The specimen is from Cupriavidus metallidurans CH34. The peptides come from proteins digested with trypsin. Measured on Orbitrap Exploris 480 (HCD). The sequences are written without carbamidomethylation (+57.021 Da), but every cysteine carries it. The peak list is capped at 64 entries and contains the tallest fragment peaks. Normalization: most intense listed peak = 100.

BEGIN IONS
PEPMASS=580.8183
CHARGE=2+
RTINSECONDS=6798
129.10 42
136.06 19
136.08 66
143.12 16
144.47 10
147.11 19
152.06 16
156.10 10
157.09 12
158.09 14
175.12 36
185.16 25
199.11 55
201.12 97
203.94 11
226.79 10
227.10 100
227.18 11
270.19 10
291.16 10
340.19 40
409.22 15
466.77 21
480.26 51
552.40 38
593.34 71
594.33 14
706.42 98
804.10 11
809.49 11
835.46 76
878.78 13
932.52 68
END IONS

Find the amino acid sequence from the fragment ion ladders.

Precursor (2+) at m/z 580.8183: neutral mass 1159.622 Da.

y series (read from the C-terminus; start 19.018, water plus a proton):
y1 175.12: +156.10 = R
y3 409.22: +234.10 = a gap that could be A + Y, or F + S, or H + P
y4 480.26: +71.04 = A
y5 593.34: +113.08 = L/I
y6 706.42: +113.08 = L/I
y7 835.46: +129.04 = E
y8 932.52: +97.06 = P
Subtract the last y ion from the whole peptide (MH+): 228.11 = a gap that could be D + L/I, or E + V, or M + P

Reading, N- to C-terminus: {228.11}PELLA{234.10}R (unresolved stretches are given as masses). L = Leu or Ile.

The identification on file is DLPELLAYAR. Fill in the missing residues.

DL accounts for the 228.11 gap (calc. 228.111).
YA accounts for the 234.10 gap (calc. 234.100).
Its calculated mass is 1159.624 Da, and the precursor gives 1159.622.

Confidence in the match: 0.99
Peaks accounted for:
* 175.12 = y1
* 409.22 = y3
* 480.26 = y4
* 593.34 = y5
* 706.42 = y6
* 835.46 = y7
* 932.52 = y8
* 466.77 = y8(2+)
* 158.09 = y1-NH3
* 201.12 = a2
* 199.11 = int PE-CO
* 227.10 = int PE
* 340.19 = int LPE
* 136.08 = Y immonium